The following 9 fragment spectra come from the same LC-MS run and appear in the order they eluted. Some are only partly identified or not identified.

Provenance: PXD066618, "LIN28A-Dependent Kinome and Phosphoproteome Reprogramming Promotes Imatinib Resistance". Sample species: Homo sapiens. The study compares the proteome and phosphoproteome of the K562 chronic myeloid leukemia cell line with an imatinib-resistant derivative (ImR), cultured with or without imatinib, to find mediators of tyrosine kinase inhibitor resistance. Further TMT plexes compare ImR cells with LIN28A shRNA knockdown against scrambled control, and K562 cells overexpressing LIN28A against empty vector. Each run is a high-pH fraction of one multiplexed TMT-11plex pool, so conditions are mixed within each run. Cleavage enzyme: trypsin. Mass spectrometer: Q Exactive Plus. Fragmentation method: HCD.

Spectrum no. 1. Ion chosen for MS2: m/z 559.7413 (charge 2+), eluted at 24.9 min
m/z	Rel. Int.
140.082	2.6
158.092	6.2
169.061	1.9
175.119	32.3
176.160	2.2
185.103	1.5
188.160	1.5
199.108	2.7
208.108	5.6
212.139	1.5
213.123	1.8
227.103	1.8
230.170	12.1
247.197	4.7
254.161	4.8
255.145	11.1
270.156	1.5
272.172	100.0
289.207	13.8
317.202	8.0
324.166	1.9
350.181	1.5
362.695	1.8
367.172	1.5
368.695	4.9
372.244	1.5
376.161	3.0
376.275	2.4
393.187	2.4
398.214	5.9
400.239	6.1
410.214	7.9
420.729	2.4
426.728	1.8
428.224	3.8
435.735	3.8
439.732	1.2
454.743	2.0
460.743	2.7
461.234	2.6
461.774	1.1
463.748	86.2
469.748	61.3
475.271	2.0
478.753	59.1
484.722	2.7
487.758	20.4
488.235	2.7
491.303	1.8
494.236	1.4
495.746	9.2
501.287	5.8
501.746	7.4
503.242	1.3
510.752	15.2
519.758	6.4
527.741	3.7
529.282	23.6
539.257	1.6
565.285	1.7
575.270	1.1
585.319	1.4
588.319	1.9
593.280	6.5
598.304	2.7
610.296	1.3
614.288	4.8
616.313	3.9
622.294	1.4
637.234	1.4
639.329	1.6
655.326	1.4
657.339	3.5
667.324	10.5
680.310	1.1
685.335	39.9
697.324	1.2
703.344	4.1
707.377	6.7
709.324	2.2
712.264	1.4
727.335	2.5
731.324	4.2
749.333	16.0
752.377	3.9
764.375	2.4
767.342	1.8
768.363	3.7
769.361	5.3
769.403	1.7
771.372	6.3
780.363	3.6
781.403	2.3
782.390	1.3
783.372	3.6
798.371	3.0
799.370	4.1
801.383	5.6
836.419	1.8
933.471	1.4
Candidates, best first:
1. [TMT6plex]-SM[Oxidation]ESS[Phospho]PR [confident]
Formula: C38[13C]4H73N11[15N]O19PS
Precursor error: +0.2 ppm
Neutral mass: 1117.468 Da
Assigned peaks: y1-NH3 = 158.092 | y1 = 175.119 | cleaved tag = 230.170 | y2-H2O = 254.161 | y2-NH3 = 255.145 | y2 = 272.172 | a1 = 289.207 | b1 = 317.202 | b2-CH4SO = 400.239 | y4-H3PO4 = 428.224 | prec-H3PO4(2+) = 510.752 | prec-CH4SO(2+) = 527.741 | b3-CH4SO = 529.282 | a3 = 565.285 | b3-H2O = 575.270 | b3 = 593.280 | b4-CH4SO = 616.313 | y5-H2O = 637.234 | b4 = 680.310 | b5-H3PO4 = 749.333

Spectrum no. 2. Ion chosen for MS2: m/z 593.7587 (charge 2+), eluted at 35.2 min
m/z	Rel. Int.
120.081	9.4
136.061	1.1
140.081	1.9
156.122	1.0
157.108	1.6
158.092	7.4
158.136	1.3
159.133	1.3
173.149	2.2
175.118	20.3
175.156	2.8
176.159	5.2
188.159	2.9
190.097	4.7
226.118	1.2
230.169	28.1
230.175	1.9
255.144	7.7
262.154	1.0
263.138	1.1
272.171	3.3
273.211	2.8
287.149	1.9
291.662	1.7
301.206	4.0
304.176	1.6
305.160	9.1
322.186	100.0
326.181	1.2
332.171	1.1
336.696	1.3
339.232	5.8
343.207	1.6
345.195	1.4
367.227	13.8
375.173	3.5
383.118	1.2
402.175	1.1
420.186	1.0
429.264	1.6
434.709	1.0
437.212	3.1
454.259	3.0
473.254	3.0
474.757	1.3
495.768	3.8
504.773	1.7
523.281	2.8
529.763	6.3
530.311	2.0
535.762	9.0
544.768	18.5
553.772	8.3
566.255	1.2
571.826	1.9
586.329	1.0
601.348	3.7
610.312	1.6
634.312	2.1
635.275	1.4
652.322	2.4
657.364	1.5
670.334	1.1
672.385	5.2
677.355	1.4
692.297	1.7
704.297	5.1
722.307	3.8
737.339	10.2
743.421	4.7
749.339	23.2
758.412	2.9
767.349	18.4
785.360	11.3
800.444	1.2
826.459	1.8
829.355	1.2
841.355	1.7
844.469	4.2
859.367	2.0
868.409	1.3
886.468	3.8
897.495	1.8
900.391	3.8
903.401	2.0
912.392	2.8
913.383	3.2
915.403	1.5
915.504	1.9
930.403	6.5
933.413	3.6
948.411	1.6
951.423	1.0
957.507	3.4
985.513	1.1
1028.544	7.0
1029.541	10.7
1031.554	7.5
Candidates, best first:
1. [TMT6plex]-HSS[Phospho]EDFR [confident]
Formula: C44[13C]4H73N13[15N]O19P
Precursor error: +0.8 ppm
Neutral mass: 1185.503 Da
Assigned peaks: imm. F = 120.081 | y1-H2O = 157.108 | y1-NH3 = 158.092 | y1 = 175.118 | cleaved tag = 230.169 | y2-H2O = 304.176 | y2-NH3 = 305.160 | y2 = 322.186 | a1 = 339.232 | b1 = 367.227 | y3-NH3 = 420.186 | y3 = 437.212 | b2 = 454.259 | b3-H3PO4 = 523.281 | prec-H3PO4(2+) = 544.768 | y4 = 566.255 | y5-H3PO4 = 635.275 | b4-H3PO4 = 652.322 | y6-H3PO4 = 722.307 | b5-H3PO4 = 767.349

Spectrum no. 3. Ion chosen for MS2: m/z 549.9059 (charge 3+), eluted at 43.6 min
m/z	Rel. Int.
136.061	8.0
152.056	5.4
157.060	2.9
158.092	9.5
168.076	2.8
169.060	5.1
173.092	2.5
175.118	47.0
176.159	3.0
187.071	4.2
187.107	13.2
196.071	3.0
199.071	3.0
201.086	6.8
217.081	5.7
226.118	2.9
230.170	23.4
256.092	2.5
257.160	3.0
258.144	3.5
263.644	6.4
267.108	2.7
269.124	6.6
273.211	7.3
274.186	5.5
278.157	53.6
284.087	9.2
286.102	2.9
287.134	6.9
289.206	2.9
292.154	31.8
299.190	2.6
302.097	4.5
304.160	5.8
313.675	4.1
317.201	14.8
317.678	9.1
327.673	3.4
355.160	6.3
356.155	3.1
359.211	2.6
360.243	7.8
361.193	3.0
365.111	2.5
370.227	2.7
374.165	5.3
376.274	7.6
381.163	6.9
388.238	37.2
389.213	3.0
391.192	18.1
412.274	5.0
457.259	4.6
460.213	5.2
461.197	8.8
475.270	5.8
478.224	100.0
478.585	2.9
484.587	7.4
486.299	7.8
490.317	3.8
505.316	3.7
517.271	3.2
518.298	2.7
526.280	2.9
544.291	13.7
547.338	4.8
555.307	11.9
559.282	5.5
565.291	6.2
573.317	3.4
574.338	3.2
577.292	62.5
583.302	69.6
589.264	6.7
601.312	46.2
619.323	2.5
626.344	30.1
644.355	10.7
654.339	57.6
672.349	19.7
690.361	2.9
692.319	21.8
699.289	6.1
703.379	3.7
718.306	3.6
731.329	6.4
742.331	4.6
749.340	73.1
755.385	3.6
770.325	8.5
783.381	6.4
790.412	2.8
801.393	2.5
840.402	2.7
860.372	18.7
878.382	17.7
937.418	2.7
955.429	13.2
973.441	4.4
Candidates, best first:
1. [TMT6plex]-SASS[Phospho]GAEGDVSSER [probable]
Formula: C58[13C]4H104N18[15N]O31P
Precursor error: -1.8 ppm
Neutral mass: 1646.696 Da
Assigned peaks: y1-NH3 = 158.092 | int(EG-H2O) = 169.060 | int(AE-CO) = 173.092 | y1 = 175.118 | int(EG) = 187.071 | int(VS) = 187.107 | int(SE-H2O) = 199.071 | int(AE) = 201.086 | int(SE) = 217.081 | cleaved tag = 230.170 | int(EGD-H2O) = 284.087 | y2-NH3 = 287.134 | a1 = 289.206 | int(EGD) = 302.097 | y2 = 304.160 | b1 = 317.201 | a2 = 360.243 | b2-H2O = 370.227 | y3-NH3 = 374.165 | b2 = 388.238 | y3 = 391.192 | b3-H2O = 457.259 | y4-H2O = 460.213 | y4-NH3 = 461.197 | b3 = 475.270 | y4 = 478.224 | b4-H3PO4 = 544.291 | y5-H2O = 559.282 | y5 = 577.292 | b5-H3PO4 = 601.312 | b6-H3PO4 = 672.349 | y6 = 692.319 | b5 = 699.289 | y7-H2O = 731.329 | a6 = 742.331 | y7 = 749.340 | b6 = 770.325 | b7-H3PO4 = 801.393 | y8-H2O = 860.372 | y8 = 878.382 | b9-H3PO4 = 973.441

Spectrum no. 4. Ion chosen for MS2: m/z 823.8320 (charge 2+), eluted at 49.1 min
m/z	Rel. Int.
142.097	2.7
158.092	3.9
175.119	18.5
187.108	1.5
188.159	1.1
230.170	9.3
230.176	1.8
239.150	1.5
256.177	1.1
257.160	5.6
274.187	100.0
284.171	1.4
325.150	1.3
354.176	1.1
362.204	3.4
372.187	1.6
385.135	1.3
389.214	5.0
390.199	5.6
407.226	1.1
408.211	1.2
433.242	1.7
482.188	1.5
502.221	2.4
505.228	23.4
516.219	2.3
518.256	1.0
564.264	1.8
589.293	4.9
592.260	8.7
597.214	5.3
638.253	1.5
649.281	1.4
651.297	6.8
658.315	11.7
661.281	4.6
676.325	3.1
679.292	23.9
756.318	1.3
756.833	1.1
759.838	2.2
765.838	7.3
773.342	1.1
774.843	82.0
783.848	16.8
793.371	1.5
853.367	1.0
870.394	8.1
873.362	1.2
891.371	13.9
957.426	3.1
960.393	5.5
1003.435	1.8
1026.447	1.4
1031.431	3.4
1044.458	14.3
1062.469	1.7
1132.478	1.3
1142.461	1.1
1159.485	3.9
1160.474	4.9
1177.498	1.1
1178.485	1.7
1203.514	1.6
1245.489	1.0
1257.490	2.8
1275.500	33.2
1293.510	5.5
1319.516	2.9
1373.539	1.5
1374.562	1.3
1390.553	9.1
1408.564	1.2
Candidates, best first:
1. [TMT6plex]-C[Carbamidomethyl]DSSPDS[Phospho]AEDVR [confident]
Formula: C58[13C]4H101N17[15N]O30PS
Precursor error: +0.0 ppm
Neutral mass: 1645.649 Da
Assigned peaks: y1-NH3 = 158.092 | y1 = 175.119 | cleaved tag = 230.170 | y2-H2O = 256.177 | y2-NH3 = 257.160 | y2 = 274.187 | a1 = 362.204 | y3-NH3 = 372.187 | y3 = 389.214 | b1 = 390.199 | b2 = 505.228 | y4 = 518.256 | a3 = 564.264 | y5 = 589.293 | b3 = 592.260 | a4 = 651.297 | y6-H3PO4 = 658.315 | b4-H2O = 661.281 | b4 = 679.292 | y7-H3PO4 = 773.342 | prec-H3PO4(2+) = 774.843 | y8-H3PO4 = 870.394 | b6-H2O = 873.362 | b6 = 891.371 | y9-H3PO4 = 957.426 | b7-H3PO4 = 960.393 | b8-H3PO4 = 1031.431 | y10-H3PO4 = 1044.458 | y11-H3PO4 = 1159.485 | b9-H3PO4 = 1160.474 | b10-H3PO4 = 1275.500 | b11-H3PO4 = 1374.562

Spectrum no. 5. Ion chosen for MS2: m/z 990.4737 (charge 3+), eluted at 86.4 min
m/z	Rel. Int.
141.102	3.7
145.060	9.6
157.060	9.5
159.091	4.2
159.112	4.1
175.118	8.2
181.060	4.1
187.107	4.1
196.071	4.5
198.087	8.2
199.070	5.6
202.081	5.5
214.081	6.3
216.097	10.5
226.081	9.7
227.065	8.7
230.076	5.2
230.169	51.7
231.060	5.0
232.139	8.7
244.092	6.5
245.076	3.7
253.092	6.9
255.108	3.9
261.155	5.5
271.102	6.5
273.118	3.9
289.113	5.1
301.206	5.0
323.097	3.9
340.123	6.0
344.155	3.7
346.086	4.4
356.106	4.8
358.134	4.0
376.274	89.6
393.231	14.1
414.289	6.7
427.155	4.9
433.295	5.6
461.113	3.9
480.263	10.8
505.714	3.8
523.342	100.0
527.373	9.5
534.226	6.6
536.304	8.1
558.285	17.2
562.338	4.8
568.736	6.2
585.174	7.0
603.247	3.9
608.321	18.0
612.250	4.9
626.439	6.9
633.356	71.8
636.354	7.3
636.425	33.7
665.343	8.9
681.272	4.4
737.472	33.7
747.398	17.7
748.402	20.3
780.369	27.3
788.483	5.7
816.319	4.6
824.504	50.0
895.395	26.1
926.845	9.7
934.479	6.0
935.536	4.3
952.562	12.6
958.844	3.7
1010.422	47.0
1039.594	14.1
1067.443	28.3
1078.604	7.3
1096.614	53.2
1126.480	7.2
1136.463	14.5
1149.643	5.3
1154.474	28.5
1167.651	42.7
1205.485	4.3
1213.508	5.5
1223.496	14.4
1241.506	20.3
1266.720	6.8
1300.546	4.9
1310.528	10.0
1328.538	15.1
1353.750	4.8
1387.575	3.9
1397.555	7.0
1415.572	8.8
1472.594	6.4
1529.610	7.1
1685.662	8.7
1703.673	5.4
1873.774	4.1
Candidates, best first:
1. [TMT6plex]-YSQGDDDGSSSSGGSSVAGSQSTLFK[TMT6plex] [confident]
Formula: C117[13C]8H195N31[15N]2O50
Precursor error: +1.8 ppm
Neutral mass: 2968.399 Da
Assigned peaks: int(GS) = 145.060 | int(SV-CO) = 159.112 | int(SV) = 187.107 | int(SQ-H2O) = 198.087 | int(SGG) = 202.081 | int(SQ) = 216.097 | cleaved tag = 230.169 | int(DD) = 231.060 | int(SQG-H2O) = 255.108 | int(SQG) = 273.118 | int(SSGG) = 289.113 | int(AGSQ) = 344.155 | int(DDD) = 346.086 | y1 = 376.274 | b1 = 393.231 | b2 = 480.263 | y2 = 523.342 | b3 = 608.321 | y3 = 636.425 | b4 = 665.343 | y4 = 737.472 | b5 = 780.369 | y5 = 824.504 | b6 = 895.395 | y6-NH3 = 935.536 | y6 = 952.562 | b7 = 1010.422 | y7 = 1039.594 | b8 = 1067.443 | y8-H2O = 1078.604 | y8 = 1096.614 | a9 = 1126.480 | b9-H2O = 1136.463 | y9-H2O = 1149.643 | b9 = 1154.474 | y9 = 1167.651 | a10 = 1213.508 | b10-H2O = 1223.496 | b10 = 1241.506 | y10 = 1266.720 | a11 = 1300.546 | b11-H2O = 1310.528 | b11 = 1328.538 | y11 = 1353.750 | a12 = 1387.575 | b12-H2O = 1397.555 | b12 = 1415.572 | b13 = 1472.594 | b14 = 1529.610 | b16-H2O = 1685.662 | b16 = 1703.673 | b18 = 1873.774

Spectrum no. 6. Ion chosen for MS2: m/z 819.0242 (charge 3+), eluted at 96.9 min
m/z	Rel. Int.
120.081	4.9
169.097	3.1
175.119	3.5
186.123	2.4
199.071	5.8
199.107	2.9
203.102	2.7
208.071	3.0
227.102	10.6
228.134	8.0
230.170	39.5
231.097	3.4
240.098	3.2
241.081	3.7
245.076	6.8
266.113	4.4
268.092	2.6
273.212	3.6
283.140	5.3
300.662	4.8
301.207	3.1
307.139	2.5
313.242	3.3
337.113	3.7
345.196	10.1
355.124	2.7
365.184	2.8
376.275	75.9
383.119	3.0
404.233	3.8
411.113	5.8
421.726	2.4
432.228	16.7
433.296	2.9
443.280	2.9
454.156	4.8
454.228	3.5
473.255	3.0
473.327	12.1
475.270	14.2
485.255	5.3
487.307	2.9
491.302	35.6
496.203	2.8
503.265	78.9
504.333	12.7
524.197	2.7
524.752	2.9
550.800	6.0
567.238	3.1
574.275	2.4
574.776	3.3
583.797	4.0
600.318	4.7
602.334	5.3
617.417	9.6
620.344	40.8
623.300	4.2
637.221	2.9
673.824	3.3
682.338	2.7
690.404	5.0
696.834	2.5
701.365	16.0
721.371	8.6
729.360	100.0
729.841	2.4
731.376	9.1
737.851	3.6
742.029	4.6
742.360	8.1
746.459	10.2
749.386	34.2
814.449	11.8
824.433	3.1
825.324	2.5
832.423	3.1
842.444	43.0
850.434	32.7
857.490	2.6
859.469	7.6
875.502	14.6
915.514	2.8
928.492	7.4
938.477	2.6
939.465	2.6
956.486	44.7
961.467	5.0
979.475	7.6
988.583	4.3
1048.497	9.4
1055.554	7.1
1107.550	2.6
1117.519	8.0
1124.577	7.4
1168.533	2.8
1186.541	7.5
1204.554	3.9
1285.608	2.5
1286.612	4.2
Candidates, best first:
1. [TMT6plex]-DSAPELNVS[Phospho]SS[Phospho]ETEEDK[TMT6plex] [likely]
2. [TMT6plex]-DSAPELNVSS[Phospho]S[Phospho]ETEEDK[TMT6plex] [unlikely]
3. [TMT6plex]-DSAPELNVS[Phospho]S[Phospho]SETEEDK[TMT6plex] [unlikely]
Neutral mass: 2454.051 Da
Assigned peaks for the leading candidate: int(AP) = 169.097 | int(PE-CO) = 199.107 | int(ET-CO) = 203.102 | int(PE) = 227.102 | int(LN) = 228.134 | cleaved tag = 230.170 | int(ET) = 231.097 | int(ED) = 245.076 | b1 = 345.196 | y1 = 376.275 | a2 = 404.233 | b2 = 432.228 | int(PELN) = 454.228 | a3 = 475.270 | b3-H2O = 485.255 | y2 = 491.302 | b3 = 503.265 | y7-H3PO4(2+) = 524.752 | b4 = 600.318 | y3-H2O = 602.334 | y3 = 620.344 | a5 = 701.365 | b5 = 729.360 | y4-H2O = 731.376 | y4 = 749.386 | a6 = 814.449 | b6-H2O = 824.433 | y5-H2O = 832.423 | b6 = 842.444 | y5 = 850.434 | a7 = 928.492 | b7-H2O = 938.477 | b7-NH3 = 939.465 | b7 = 956.486 | y6-H2O = 961.467 | y6 = 979.475 | y7-H3PO4 = 1048.497 | b8 = 1055.554 | b9-H3PO4 = 1124.577

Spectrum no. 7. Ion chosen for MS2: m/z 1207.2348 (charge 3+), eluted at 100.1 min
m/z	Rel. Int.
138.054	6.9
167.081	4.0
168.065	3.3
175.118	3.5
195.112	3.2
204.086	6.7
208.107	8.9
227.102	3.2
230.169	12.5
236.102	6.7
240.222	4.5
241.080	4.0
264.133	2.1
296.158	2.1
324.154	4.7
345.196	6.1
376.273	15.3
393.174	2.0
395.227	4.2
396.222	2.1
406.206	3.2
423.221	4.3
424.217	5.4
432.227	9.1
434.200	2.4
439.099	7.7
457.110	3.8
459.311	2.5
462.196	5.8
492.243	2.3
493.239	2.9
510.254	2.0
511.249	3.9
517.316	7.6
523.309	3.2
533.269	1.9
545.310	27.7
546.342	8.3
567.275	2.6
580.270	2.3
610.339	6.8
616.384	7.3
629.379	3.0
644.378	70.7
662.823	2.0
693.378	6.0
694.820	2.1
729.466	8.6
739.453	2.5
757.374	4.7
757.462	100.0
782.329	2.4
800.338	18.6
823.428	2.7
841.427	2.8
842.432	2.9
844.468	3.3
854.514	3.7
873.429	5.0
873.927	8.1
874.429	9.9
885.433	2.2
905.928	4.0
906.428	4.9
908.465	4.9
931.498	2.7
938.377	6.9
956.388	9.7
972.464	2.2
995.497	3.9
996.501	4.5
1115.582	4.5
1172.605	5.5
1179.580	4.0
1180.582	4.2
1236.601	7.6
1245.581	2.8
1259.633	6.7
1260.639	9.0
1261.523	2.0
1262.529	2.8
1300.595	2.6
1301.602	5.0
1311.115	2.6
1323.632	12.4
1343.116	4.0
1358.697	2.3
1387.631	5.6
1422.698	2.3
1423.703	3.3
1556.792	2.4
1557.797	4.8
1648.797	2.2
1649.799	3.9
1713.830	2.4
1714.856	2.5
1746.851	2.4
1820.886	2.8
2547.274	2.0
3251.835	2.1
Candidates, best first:
1. [TMT6plex]-DSLVLPPTQSSSDSS[Phospho]PPEVSGPSSSQM[Oxidation]SM[Oxidation]K[TMT6plex] [likely]
2. [TMT6plex]-DSLVLPPTQSSSDS[Phospho]SPPEVSGPSSSQM[Oxidation]SM[Oxidation]K[TMT6plex] [unlikely]
3. [TMT6plex]-DSLVLPPT[Phospho]QSSSDSSPPEVSGPSSSQM[Oxidation]SM[Oxidation]K[TMT6plex] [unlikely]
Neutral mass: 3618.683 Da
Assigned peaks for the leading candidate: int(PP) = 195.112 | int(PE) = 227.102 | cleaved tag = 230.169 | int(PPT) = 296.158 | int(PPE) = 324.154 | b1 = 345.196 | y1 = 376.273 | int(PPEV) = 423.221 | int(PPTQ) = 424.217 | b2 = 432.227 | y2-CH4SO = 459.311 | int(PPEVS) = 510.254 | int(PPTQS) = 511.249 | a3 = 517.316 | y2 = 523.309 | b3 = 545.310 | y3-CH4SO = 546.342 | int(PPEVSG) = 567.275 | y3 = 610.339 | a4 = 616.384 | b4 = 644.378 | y4-CH4SO = 693.378 | a5 = 729.466 | b5-H2O = 739.453 | y4 = 757.374 | b5 = 757.462 | b6 = 854.514 | y5 = 885.433 | y6-CH4SO = 908.465 | y6 = 972.464 | y7-CH4SO = 995.497 | y7-CH4SO M+1 = 996.501 | y9-CH4SO = 1179.580 | y9-CH4SO M+1 = 1180.582 | y10-CH4SO = 1236.601 | y10 = 1300.595 | y11-CH4SO = 1323.632 | y11 = 1387.631 | y12-CH4SO = 1422.698 | y12-CH4SO M+1 = 1423.703 | b13 = 1556.792 | y14-CH4SO = 1648.797 | y14-CH4SO M+1 = 1649.799

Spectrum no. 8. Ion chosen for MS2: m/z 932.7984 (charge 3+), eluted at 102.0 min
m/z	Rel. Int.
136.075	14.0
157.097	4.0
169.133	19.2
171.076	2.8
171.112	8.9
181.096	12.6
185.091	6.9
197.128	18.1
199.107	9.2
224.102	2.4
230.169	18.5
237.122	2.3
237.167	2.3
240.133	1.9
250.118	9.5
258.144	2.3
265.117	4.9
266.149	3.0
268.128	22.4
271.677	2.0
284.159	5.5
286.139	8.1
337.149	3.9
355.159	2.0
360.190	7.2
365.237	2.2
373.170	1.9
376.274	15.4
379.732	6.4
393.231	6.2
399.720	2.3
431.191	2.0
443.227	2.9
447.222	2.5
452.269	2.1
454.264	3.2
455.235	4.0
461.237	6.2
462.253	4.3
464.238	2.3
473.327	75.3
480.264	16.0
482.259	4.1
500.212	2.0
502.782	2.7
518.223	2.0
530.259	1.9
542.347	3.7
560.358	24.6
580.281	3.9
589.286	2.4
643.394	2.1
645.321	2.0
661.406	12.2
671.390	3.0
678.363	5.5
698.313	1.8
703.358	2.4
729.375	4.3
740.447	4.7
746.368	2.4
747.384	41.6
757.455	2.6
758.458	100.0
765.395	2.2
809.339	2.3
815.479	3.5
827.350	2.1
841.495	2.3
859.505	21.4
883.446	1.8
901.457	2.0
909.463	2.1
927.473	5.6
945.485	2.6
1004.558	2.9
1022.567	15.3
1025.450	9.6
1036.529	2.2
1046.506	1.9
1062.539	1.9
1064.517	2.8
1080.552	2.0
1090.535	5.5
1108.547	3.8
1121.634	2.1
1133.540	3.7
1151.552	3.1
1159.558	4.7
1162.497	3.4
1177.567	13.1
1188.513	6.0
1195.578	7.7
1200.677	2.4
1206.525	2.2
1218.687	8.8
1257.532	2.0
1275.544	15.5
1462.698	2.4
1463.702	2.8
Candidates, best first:
1. [TMT6plex]-YSPTS[Phospho]PTYSPTSPVYTPTSPK[TMT6plex] [confident]
Formula: C119[13C]8H193N24[15N]2O42P
Precursor error: +0.8 ppm
Neutral mass: 2795.373 Da
Assigned peaks: imm. Y = 136.075 | int(SP-CO) = 157.097 | int(PV-CO) = 169.133 | int(PT-CO) = 171.112 | int(PT-H2O) = 181.096 | int(SP) = 185.091 | int(PV) = 197.128 | int(PT) = 199.107 | cleaved tag = 230.169 | int(TY-CO) = 237.122 | y2(2+) = 237.167 | int(TY) = 265.117 | int(SPV-H2O) = 266.149 | int(SPT-H2O) = 268.128 | y3-H2O(2+) = 271.677 | int(SPV) = 284.159 | int(SPT) = 286.139 | int(PVY) = 360.190 | a1 = 365.237 | int(SPTS) = 373.170 | y1 = 376.274 | y5(2+) = 379.732 | b1 = 393.231 | int(SPVY) = 447.222 | a2 = 452.269 | int(PVYT) = 461.237 | b2-H2O = 462.253 | y2 = 473.327 | b2 = 480.264 | int(PTSPV) = 482.259 | y7-H2O(2+) = 502.782 | y3-H2O = 542.347 | y3 = 560.358 | y4-H2O = 643.394 | int(PTSPVY) = 645.321 | y4 = 661.406 | b4 = 678.363 | y5-H2O = 740.447 | b5-H3PO4 = 747.384 | y5 = 758.458 | b5-H2O = 827.350 | y6-H2O = 841.495 | y6 = 859.505 | b7-H3PO4 = 945.485 | y7-H2O = 1004.558 | y7 = 1022.567 | b7-H2O = 1025.450 | b8-H3PO4 = 1108.547 | y8 = 1121.634 | b8-H2O = 1188.513 | b9-H3PO4 = 1195.578 | y9-H2O = 1200.677 | b8 = 1206.525 | y9 = 1218.687 | b9-H2O = 1275.544

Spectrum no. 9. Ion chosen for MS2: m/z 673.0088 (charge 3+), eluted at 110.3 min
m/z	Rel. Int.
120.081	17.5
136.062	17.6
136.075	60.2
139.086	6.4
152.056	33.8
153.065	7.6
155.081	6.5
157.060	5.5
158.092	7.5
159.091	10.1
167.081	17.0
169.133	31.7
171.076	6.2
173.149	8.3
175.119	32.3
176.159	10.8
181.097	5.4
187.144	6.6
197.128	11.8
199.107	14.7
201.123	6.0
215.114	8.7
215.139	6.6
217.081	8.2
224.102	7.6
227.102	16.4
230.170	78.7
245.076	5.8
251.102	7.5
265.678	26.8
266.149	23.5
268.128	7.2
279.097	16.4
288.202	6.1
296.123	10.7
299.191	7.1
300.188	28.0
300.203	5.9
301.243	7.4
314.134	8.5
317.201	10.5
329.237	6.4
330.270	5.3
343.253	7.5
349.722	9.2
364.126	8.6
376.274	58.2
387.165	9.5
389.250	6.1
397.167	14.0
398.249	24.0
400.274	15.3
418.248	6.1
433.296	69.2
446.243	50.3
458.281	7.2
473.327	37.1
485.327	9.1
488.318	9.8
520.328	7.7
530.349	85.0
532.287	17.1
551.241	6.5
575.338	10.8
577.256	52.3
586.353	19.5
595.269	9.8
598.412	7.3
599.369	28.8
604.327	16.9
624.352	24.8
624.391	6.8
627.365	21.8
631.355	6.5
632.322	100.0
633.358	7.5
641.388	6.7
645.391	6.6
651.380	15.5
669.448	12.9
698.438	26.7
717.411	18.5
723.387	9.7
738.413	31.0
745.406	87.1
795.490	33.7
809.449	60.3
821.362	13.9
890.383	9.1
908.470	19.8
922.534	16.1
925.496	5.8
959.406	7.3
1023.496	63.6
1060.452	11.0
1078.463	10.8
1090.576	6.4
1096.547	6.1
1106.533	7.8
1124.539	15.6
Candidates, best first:
1. [TMT6plex]-SEWIYDTPVS[Phospho]PGK[TMT6plex] [confident]
Formula: C84[13C]8H140N17[15N]2O29P
Precursor error: +1.7 ppm
Neutral mass: 2016.005 Da
Assigned peaks: imm. Y = 136.075 | int(PG) = 155.081 | imm. W = 159.091 | int(PV-CO) = 169.133 | int(TP-H2O) = 181.097 | int(PV) = 197.128 | int(TP) = 199.107 | int(DT) = 217.081 | cleaved tag = 230.170 | int(YD-CO) = 251.102 | y3(2+) = 265.678 | int(YD) = 279.097 | int(DTP-H2O) = 296.123 | y4-H3PO4(2+) = 300.188 | int(DTP) = 314.134 | b1 = 317.201 | y5-H3PO4(2+) = 349.722 | int(PVS[Phospho]) = 364.126 | y1 = 376.274 | y6-H3PO4(2+) = 398.249 | a2 = 418.248 | y2 = 433.296 | b2 = 446.243 | y3 = 530.349 | y4-H3PO4 = 599.369 | a3 = 604.327 | b3 = 632.322 | y5-H3PO4 = 698.438 | a4 = 717.411 | b4 = 745.406 | y6-H3PO4 = 795.490 | b5 = 908.470 | b6 = 1023.496 | a7 = 1096.547 | b7-H2O = 1106.533 | b7 = 1124.539